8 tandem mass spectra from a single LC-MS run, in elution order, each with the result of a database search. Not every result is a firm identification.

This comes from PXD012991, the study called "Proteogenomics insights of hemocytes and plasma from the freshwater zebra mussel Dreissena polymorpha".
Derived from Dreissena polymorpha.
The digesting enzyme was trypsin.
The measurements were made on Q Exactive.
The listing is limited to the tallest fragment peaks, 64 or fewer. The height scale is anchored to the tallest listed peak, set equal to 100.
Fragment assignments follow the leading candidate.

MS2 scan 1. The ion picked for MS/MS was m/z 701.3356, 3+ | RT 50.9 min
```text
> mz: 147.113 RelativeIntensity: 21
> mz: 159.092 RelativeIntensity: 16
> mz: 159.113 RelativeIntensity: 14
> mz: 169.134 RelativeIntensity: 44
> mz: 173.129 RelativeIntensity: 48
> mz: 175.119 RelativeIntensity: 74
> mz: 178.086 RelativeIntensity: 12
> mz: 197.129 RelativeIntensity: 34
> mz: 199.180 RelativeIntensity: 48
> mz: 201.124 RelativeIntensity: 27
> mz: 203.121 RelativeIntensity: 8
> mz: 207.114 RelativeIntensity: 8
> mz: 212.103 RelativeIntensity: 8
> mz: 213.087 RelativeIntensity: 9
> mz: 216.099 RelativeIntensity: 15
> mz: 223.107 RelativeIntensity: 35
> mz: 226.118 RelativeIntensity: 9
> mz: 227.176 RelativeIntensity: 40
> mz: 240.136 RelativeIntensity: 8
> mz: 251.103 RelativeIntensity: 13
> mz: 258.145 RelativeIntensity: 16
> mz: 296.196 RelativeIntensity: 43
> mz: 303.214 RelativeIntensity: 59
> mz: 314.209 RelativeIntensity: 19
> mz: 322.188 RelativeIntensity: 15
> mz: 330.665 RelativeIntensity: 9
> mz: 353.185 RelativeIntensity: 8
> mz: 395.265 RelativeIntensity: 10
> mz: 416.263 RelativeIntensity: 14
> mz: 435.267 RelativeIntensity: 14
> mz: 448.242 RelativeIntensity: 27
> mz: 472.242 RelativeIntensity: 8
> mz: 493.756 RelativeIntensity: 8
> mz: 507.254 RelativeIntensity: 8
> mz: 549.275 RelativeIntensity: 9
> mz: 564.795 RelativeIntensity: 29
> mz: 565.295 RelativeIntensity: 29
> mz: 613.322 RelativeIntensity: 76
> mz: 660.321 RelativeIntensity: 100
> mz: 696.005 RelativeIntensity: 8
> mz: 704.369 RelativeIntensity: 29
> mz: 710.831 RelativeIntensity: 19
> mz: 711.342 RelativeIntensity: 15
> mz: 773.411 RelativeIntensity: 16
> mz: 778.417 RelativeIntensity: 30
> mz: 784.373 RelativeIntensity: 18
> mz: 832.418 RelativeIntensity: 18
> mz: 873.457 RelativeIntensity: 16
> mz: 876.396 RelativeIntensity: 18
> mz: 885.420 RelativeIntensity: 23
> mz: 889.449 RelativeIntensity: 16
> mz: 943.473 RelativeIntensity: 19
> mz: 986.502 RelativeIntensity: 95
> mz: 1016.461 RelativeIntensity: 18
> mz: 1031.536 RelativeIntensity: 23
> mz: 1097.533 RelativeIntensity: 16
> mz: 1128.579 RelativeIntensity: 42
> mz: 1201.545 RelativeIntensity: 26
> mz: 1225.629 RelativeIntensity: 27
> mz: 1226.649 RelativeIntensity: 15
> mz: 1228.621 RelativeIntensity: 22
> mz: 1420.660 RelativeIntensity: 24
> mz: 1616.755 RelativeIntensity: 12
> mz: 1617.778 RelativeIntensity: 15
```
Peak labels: 175.119 -> y_1, 216.099 -> internal GGT, 223.107 -> a_2, 251.103 -> b_2, 303.214 -> y_2, 493.756 -> y_10^2+, 549.275 -> y_11-NH3^2+, 704.369 -> y_7, 889.449 -> y_9, 986.502 -> y_10, 1097.533 -> y_11-NH3
Rank 1: YSFGGTFIN[Deamidated]QPGQGGTADKR
Estimated confidence: favoured
Competing matches: YSFGGTFINQPGQGGTADKR via the M+1 peak (outside chance); YSFGGTFINQ[Deamidated]PGQGGTADKR (outside chance)
The 1 Da shift has two readings: isotope or deamidation.

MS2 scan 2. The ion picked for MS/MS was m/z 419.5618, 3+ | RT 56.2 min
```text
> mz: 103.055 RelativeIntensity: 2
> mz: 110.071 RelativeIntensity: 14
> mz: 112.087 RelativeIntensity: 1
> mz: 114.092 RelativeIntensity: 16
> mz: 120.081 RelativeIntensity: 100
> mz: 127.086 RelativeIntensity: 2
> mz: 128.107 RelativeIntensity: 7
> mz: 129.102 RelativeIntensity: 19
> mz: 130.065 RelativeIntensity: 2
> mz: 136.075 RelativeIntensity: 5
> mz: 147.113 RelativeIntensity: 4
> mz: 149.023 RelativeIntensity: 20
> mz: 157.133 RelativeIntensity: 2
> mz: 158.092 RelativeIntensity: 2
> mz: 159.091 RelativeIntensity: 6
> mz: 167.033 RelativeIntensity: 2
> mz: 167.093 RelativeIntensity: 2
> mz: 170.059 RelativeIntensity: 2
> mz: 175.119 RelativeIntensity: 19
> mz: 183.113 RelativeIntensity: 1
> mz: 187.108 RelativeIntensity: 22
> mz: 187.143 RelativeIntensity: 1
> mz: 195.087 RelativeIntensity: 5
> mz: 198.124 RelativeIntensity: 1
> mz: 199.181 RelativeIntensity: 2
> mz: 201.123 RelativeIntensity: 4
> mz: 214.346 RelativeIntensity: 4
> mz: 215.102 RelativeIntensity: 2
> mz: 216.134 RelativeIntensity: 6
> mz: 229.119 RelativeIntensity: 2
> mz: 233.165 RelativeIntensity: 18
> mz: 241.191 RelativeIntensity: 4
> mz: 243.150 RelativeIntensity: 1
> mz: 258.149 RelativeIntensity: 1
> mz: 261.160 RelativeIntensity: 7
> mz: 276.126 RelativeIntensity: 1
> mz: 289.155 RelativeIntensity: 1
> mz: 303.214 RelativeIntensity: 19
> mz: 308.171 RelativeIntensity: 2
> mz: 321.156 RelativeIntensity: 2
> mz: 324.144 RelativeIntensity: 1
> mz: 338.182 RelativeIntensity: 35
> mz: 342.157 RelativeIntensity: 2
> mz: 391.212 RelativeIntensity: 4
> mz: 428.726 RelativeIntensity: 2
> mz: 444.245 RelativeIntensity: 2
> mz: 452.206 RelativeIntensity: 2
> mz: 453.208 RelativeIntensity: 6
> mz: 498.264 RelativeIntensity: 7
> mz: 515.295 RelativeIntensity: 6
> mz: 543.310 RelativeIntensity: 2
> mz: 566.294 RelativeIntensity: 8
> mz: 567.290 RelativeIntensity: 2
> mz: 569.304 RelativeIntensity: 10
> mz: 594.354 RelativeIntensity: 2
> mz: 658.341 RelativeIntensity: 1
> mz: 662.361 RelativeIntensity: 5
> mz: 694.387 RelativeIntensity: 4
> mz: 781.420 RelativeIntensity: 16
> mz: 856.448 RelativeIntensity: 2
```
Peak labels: 112.087 -> immonium R-NH3, 120.081 -> immonium F, 136.075 -> immonium Y, 158.092 -> y_1-NH3, 175.119 -> y_1, 187.108 -> internal VS, 198.124 -> internal SK-H2O, 201.123 -> internal LD-CO, 215.102 -> internal DV, 216.134 -> internal SK, 229.119 -> internal LD, 233.165 -> a_2, 243.150 -> b_2-H2O, 261.160 -> b_2, 321.156 -> y_2-NH3, 338.182 -> y_2, 391.212 -> y_6^2+, 444.245 -> internal SKLD, 453.208 -> y_3, 498.264 -> y_8^2+, 566.294 -> y_4, 694.387 -> y_5, 781.420 -> y_6
Rank 1: FLDVSKLDYR via the M+1 peak
Estimated confidence: secure
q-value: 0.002 | Source protein: W2 domain-containing protein (DPMN_001993, A0A9D4MLZ7) | Species: Dreissena polymorpha

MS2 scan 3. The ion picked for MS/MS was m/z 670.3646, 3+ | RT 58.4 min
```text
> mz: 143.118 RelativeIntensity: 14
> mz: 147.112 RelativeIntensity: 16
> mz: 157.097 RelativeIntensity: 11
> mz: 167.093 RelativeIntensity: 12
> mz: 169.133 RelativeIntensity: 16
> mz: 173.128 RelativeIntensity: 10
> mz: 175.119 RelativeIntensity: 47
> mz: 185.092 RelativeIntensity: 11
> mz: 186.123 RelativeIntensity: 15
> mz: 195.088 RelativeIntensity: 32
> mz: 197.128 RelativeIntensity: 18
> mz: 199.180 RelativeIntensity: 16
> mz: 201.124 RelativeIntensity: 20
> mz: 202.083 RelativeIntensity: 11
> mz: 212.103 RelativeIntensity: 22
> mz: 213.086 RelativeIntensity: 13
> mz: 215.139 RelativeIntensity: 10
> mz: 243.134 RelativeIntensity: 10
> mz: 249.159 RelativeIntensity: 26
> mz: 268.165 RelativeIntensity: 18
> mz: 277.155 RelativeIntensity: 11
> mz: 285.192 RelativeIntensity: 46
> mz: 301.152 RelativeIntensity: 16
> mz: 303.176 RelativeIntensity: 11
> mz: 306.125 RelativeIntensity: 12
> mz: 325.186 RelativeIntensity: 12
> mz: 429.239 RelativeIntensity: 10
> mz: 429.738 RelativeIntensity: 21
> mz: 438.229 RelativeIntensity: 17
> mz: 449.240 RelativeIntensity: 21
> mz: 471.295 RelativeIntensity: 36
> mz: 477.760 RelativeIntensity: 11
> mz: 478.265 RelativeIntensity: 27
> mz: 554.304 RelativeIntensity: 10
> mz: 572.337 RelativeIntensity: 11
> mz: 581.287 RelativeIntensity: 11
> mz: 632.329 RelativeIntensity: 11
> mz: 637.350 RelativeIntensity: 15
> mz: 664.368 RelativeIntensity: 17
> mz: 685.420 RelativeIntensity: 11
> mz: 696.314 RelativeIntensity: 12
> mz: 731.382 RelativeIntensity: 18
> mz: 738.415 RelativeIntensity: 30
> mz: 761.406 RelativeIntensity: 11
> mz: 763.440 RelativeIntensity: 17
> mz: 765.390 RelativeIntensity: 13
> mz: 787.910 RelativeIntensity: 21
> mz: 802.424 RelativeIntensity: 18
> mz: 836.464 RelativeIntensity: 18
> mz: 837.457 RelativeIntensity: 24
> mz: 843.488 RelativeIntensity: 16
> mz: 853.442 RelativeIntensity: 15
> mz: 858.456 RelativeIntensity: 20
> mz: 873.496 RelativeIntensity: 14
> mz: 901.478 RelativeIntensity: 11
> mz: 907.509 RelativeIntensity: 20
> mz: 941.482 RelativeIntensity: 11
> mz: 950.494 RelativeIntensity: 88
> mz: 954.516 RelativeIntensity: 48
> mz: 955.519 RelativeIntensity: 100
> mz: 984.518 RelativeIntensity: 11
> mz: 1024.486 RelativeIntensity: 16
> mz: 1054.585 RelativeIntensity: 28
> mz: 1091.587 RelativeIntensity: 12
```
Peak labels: 175.119 -> y_1, 186.123 -> b_2, 738.415 -> y_6, 853.442 -> y_7, 858.456 -> b_8, 941.482 -> b_9-H2O, 950.494 -> y_8
Rank 1: GKATQLMQTVPDSTYLVR via the M+1 peak
Estimated confidence: favoured
Competing matches: GITRYPNVTYSALTPNLK via the M+1 peak (outside chance)
The fragments do not clearly separate these candidates.

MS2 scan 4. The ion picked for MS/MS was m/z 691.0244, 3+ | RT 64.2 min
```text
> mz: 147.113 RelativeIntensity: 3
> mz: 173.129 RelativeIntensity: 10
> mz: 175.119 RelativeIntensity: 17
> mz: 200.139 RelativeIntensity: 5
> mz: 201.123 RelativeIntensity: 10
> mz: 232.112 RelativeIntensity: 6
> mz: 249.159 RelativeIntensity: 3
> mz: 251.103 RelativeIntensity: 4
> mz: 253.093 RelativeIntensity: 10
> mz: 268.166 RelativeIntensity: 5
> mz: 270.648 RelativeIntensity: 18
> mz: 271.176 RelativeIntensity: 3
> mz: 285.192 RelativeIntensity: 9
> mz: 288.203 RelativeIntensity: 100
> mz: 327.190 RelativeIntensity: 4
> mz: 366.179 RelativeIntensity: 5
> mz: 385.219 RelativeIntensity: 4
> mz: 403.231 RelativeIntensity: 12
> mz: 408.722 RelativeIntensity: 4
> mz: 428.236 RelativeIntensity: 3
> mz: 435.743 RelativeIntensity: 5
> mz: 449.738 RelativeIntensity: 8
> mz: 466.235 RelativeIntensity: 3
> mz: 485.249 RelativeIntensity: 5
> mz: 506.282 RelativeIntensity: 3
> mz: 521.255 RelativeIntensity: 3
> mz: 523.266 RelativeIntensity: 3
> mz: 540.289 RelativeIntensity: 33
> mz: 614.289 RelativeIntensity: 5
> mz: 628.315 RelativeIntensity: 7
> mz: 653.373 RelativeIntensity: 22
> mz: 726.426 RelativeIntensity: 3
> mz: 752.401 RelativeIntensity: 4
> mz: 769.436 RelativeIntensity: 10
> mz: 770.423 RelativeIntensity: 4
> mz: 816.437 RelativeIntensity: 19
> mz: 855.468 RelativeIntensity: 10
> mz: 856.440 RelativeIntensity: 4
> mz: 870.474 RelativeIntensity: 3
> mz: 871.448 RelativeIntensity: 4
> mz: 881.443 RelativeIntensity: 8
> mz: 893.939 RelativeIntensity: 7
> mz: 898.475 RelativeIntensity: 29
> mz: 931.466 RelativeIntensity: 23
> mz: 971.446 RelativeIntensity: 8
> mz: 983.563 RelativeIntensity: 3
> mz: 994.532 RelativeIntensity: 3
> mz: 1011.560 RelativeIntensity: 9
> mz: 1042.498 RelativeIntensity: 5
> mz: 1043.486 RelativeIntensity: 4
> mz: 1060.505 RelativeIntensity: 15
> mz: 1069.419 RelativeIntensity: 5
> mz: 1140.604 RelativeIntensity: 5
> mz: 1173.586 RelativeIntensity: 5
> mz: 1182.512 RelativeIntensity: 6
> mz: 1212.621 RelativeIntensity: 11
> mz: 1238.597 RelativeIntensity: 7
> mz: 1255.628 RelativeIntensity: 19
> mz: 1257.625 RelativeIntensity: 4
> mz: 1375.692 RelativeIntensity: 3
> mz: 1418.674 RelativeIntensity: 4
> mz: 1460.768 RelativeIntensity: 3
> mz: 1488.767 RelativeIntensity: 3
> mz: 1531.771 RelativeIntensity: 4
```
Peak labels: 175.119 -> y_1, 253.093 -> internal HD, 268.166 -> b_2-NH3, 270.648 -> y_4^2+, 271.176 -> y_2-NH3, 285.192 -> b_2, 288.203 -> y_2, 327.190 -> y_5^2+, 366.179 -> internal LHD, 385.219 -> b_6^2+, 403.231 -> y_3, 408.722 -> y_6^2+, 449.738 -> b_7^2+, 466.235 -> y_7^2+, 485.249 -> internal VRND, 506.282 -> b_8^2+, 523.266 -> y_4-NH3, 540.289 -> y_4, 628.315 -> b_10^2+, 653.373 -> y_5, 752.401 -> b_6-NH3, 769.436 -> b_6, 816.437 -> y_6, 870.474 -> a_7, 881.443 -> b_7-NH3, 893.939 -> y_14^2+, 898.475 -> b_7, 931.466 -> y_7, 983.563 -> a_8, 994.532 -> b_8-NH3, 1011.560 -> b_8, 1042.498 -> y_8-H2O, 1043.486 -> y_8-NH3, 1060.505 -> y_8, 1140.604 -> b_9, 1173.586 -> y_9, 1238.597 -> b_10-NH3, 1255.628 -> b_10, 1531.771 -> b_12
Rank 1: LK[Carbamyl]VRNDELEDYLHDIR
Estimated confidence: uncertain
Competing matches: [Carbamyl]-LKVRNDELEDYLHDIR (outside chance)
Localization is not certain.
Source protein: Myosin motor domain-containing protein (DPMN_026642, A0A9D4RDQ0) | Species: Dreissena polymorpha

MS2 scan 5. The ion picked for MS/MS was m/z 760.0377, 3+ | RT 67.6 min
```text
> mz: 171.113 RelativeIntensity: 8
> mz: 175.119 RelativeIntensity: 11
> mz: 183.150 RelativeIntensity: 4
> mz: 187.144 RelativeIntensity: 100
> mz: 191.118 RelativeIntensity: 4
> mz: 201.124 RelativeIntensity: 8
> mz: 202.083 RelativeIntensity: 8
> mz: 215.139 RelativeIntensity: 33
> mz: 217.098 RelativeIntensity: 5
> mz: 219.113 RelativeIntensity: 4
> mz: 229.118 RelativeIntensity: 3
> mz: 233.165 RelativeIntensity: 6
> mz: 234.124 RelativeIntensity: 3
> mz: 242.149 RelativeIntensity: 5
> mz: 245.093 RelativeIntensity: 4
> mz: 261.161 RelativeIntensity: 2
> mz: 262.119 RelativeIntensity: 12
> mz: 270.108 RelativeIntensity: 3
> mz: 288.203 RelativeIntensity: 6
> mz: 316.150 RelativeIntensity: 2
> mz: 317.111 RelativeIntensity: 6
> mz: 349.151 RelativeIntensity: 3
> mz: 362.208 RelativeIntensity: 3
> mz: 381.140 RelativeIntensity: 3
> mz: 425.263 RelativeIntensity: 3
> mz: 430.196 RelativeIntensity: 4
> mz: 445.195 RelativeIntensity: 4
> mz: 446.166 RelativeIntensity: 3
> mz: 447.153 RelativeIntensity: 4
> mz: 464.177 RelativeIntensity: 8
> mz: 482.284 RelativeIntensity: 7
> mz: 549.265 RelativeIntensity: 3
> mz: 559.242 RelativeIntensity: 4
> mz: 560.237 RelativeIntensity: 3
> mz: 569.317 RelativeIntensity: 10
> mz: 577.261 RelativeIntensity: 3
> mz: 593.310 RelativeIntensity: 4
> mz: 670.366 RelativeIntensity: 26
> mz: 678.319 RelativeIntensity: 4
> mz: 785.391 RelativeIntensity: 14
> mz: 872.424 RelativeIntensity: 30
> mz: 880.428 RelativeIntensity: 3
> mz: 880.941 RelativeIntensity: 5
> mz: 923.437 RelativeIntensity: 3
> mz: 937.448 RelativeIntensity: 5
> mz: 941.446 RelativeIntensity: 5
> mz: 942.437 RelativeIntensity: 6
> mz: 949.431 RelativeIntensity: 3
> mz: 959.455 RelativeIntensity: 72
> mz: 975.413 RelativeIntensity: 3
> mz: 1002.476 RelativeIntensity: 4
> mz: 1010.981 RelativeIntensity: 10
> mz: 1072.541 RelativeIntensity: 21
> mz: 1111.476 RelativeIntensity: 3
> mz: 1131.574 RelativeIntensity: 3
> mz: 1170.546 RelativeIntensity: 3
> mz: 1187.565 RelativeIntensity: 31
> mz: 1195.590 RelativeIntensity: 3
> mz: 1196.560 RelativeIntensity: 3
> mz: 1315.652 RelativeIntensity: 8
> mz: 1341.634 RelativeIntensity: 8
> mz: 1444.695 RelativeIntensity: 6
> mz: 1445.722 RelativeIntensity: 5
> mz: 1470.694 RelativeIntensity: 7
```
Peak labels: none
Rank 1: unassigned

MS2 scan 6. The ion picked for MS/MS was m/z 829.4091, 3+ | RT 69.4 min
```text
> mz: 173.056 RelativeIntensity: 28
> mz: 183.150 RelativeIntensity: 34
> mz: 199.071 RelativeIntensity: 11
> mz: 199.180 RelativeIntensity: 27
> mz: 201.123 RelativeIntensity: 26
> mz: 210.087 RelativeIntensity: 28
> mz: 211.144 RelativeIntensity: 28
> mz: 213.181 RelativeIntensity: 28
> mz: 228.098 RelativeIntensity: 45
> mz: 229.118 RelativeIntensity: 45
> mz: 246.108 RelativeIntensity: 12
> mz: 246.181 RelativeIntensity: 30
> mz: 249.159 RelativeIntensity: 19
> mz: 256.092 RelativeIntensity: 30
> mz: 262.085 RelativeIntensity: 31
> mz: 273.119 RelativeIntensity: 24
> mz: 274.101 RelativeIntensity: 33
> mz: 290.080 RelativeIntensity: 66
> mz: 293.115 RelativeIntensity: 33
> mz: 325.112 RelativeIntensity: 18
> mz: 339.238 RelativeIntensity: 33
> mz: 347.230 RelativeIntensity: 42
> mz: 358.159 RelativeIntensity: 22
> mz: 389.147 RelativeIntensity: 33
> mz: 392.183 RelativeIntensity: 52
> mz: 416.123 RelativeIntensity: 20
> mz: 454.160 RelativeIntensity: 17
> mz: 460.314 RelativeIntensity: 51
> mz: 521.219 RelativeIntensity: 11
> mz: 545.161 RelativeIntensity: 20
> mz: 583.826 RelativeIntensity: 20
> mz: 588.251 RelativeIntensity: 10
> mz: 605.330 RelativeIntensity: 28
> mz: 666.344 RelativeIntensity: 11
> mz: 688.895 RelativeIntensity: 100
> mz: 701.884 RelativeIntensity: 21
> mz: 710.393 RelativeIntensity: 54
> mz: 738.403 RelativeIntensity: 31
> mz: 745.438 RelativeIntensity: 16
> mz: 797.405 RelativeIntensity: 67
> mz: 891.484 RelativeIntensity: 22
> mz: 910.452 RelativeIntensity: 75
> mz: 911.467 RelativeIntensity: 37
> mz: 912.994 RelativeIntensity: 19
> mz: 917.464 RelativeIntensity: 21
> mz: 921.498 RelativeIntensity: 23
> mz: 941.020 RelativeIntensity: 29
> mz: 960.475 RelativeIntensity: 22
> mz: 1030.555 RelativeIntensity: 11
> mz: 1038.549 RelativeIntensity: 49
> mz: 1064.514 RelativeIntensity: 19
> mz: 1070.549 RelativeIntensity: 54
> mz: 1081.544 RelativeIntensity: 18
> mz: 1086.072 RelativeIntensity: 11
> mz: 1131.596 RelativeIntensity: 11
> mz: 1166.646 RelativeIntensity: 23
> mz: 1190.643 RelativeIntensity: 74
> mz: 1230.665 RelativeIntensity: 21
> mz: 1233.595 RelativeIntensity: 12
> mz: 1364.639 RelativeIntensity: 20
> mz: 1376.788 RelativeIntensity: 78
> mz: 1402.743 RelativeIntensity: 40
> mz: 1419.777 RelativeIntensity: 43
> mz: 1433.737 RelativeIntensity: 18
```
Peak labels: none
Rank 1: none found

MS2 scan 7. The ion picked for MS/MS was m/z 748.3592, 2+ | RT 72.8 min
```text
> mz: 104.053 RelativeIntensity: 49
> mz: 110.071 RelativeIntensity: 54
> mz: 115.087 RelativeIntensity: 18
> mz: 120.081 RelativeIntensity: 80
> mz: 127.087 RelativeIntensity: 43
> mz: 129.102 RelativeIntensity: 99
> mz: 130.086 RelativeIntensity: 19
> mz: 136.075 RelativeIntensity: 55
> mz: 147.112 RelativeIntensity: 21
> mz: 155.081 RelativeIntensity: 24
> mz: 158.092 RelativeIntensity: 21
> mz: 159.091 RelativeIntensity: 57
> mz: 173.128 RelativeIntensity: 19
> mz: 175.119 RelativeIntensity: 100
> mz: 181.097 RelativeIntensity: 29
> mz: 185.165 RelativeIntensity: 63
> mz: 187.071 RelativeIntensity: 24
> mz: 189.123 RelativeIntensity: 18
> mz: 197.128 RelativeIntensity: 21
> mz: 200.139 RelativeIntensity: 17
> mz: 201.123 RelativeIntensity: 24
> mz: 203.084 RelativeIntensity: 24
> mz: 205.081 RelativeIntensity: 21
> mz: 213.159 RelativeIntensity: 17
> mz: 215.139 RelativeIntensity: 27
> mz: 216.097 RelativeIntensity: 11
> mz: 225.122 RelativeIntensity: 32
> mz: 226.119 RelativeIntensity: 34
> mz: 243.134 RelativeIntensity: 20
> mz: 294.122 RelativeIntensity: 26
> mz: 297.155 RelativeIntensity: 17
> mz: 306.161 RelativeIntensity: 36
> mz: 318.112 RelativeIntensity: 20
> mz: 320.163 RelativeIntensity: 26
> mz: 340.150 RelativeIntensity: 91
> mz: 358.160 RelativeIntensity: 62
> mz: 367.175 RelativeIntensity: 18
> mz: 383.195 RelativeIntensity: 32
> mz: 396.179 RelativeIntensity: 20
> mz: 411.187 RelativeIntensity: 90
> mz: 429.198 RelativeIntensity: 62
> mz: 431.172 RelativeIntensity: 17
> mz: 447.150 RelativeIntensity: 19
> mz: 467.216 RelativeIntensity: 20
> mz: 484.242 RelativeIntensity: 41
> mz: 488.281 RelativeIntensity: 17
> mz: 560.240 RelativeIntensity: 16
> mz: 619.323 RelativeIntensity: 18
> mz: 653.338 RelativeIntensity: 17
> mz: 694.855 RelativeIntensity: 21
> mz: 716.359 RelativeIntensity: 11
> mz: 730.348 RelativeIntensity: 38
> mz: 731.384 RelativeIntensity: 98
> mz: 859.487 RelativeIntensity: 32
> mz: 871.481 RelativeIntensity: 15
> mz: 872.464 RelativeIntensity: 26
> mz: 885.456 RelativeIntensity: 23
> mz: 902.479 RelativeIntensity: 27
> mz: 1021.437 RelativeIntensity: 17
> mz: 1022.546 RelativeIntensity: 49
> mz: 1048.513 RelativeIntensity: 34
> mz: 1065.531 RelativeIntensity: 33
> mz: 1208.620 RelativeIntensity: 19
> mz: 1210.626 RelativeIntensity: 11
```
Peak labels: 104.053 -> immonium M, 136.075 -> immonium Y, 158.092 -> y_1-NH3, 159.091 -> immonium W, 175.119 -> y_1, 181.097 -> b_2-CH4SO, 367.175 -> b_3-CH4SO, 431.172 -> b_3, 488.281 -> y_4, 716.359 -> p-CH4SO^2+, 731.384 -> y_6, 885.456 -> y_7-NH3, 902.479 -> y_7, 1048.513 -> y_8-NH3, 1065.531 -> y_8
Rank 1: M[Oxidation]PWYK[Carbamyl]GWAIER
Estimated confidence: favoured
Competing matches: [Carbamyl]-M[Oxidation]PWYKGWAIER (outside chance); MPW[Oxidation]YK[Carbamyl]GWAIER (outside chance)
Localization is not certain.

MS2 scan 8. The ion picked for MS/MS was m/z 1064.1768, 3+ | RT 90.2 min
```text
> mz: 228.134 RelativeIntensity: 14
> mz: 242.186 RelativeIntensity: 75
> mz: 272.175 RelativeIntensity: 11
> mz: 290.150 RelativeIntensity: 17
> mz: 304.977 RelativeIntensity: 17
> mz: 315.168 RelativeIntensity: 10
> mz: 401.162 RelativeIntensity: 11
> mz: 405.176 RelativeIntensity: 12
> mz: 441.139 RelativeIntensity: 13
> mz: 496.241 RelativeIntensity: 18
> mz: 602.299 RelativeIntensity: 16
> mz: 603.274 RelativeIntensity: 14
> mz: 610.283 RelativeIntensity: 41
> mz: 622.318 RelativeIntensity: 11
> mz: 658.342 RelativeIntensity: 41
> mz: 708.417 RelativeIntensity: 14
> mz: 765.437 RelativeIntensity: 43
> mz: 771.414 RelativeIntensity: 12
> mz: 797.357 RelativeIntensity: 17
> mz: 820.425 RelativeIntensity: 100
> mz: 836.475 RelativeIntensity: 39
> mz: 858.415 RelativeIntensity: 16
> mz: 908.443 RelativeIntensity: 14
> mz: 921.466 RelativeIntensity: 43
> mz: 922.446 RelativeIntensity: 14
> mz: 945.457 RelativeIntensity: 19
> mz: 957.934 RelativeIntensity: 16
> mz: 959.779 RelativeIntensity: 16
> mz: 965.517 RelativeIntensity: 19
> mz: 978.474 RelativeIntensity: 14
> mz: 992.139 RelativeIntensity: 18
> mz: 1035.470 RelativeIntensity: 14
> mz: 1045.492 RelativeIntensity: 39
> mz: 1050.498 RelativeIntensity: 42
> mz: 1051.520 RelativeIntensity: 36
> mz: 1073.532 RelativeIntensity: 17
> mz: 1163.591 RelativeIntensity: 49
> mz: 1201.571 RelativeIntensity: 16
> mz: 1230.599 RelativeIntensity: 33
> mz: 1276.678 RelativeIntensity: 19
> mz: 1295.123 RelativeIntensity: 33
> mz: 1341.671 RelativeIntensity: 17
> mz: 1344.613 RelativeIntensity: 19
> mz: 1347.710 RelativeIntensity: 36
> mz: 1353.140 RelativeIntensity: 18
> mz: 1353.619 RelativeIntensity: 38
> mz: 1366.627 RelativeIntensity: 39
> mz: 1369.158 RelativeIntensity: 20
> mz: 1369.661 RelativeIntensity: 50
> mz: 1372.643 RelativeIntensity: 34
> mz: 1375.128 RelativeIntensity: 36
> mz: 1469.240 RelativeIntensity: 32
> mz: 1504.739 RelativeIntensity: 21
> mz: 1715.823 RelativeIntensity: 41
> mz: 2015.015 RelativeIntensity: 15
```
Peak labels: 315.168 -> y_3-H2O, 496.241 -> y_4, 602.299 -> b_5, 603.274 -> internal PINYD, 610.283 -> y_5, 820.425 -> y_7, 921.466 -> y_8, 957.934 -> b_17^2+, 1050.498 -> y_9, 1163.591 -> y_10, 1230.599 -> y_22^2+, 1276.678 -> y_11, 1295.123 -> y_23^2+, 1347.710 -> y_12, 1366.627 -> y_24-NH3^2+, 1375.128 -> y_24^2+
Rank 1: AELKC[Carbamidomethyl]ETSGNFENLLVALLETPINYDAK plus a calcium ion in place of two protons (+37.947 Da), site not determined
Estimated confidence: uncertain